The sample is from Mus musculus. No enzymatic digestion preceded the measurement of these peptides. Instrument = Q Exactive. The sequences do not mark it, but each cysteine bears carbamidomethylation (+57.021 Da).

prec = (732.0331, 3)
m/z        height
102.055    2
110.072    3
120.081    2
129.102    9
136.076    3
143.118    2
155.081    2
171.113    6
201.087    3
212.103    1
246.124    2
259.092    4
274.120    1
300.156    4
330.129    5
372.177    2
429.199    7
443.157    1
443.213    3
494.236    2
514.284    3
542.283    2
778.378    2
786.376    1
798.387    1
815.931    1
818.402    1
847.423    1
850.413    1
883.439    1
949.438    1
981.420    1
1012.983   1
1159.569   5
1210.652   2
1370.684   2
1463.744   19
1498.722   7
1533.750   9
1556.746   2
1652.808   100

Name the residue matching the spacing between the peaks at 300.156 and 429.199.
gap=129.043; residue=glutamate (E); residue mass=129.043

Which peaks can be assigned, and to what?
102.055,y1-H2O
136.076,imm(Y)
143.118,a2
155.081,internal PG
171.113,b2
201.087,internal AE
212.103,internal PN
259.092,internal EE
300.156,b3
330.129,internal AEE
372.177,internal EEI
429.199,b4
443.157,y3
443.213,internal AEEI
494.236,internal PGPNQ
514.284,a5
542.283,b5
778.378,y13++
786.376,y6
818.402,y14-NH3++
883.439,y15++
949.438,y7
1159.569,y9
1498.722,y12
1652.808,y14

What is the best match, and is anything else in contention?
  VAEEIPGPNQPLYSKKCYT, high

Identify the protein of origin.
Gastrokine-1 (Gkn1, Q9CR36), residues 147 to 165.

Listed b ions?
b2, b3, b4 and b5.

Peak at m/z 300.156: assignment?
It is b3 at m/z 300.156: the first 3 residues (VAE), charge 1+.